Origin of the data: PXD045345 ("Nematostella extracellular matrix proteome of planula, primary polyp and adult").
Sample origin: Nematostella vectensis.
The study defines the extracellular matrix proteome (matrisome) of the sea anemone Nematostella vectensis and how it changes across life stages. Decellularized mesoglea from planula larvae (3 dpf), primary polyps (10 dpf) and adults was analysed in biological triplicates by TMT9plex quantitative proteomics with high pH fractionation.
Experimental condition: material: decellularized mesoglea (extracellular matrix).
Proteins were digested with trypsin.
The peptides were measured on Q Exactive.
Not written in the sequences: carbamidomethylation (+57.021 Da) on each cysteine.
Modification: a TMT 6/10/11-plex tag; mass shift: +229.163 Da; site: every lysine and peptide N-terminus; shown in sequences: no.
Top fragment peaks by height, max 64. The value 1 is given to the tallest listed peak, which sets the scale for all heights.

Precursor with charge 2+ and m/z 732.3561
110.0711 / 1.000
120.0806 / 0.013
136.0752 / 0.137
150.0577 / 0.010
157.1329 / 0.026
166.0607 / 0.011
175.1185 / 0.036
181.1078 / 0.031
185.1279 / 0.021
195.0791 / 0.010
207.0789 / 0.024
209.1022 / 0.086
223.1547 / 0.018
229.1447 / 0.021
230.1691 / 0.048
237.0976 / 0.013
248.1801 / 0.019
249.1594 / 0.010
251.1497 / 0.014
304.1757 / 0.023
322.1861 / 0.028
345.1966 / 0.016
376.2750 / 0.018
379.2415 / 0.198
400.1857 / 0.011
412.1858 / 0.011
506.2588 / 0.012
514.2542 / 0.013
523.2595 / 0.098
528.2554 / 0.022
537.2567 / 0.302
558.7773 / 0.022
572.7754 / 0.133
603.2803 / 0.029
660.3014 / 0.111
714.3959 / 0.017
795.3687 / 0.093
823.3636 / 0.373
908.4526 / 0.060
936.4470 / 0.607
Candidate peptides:
#1 DEEGYLHALGM (99%)
Modifications: only the fixed ones
Elemental formula: C61[13C]4H99N14[15N]O21S
Explained intensity: 85%
Organism: Nematostella vectensis
Neutral mass: 1462.698 Da
Order not fixed by the main ion series: none
Fragment matches: 150.06: y1, 207.08: y2, 528.26: y5, 345.20: b1, 603.28: b3, 660.30: b4, 823.36: b5, 936.45: b6, 537.26: b7²⁺, 572.78: b8²⁺, 795.37: a5, 908.45: a6, 157.13: AL-CO internal, 181.11: HA-CO internal, 185.13: AL internal, 209.10: HA internal, 223.15: LH-CO internal, 251.15: LH internal, 322.19: LHA internal, 110.07: immonium H, 136.08: immonium Y, 230.17: cleaved tag